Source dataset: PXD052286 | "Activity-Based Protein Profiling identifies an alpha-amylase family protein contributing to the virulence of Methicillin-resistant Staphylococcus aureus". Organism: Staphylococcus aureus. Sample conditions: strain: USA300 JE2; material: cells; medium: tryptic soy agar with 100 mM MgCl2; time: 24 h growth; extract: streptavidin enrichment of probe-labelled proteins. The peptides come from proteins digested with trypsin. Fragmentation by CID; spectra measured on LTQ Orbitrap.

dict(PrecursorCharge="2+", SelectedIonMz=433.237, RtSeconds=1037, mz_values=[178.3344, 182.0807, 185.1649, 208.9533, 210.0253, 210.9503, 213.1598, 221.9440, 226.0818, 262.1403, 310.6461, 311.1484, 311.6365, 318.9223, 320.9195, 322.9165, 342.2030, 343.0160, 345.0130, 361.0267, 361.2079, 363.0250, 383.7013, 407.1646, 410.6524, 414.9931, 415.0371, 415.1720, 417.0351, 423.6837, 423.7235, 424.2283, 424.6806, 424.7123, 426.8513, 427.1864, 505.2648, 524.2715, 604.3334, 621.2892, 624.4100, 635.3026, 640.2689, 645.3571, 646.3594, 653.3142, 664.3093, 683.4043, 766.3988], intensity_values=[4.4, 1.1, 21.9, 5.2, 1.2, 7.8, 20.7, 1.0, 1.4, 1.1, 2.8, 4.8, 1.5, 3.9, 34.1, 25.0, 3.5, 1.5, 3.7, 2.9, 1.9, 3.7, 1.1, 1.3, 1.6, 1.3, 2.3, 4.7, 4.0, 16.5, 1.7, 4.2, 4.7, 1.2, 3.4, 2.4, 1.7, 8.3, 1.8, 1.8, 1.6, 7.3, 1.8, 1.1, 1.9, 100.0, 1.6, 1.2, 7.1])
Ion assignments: a2 (185.1649); b2 (213.1598); y2 (262.1403); y6^2 (383.7013); precursor-18^2 (424.2283); internal LDYL (505.2648); b5 (604.3334); y5-18 (635.3026); y5 (653.3142); y6 (766.3988)
Proposed sequence: VLDYLDK, 55%
Observed mass: 864.459 Da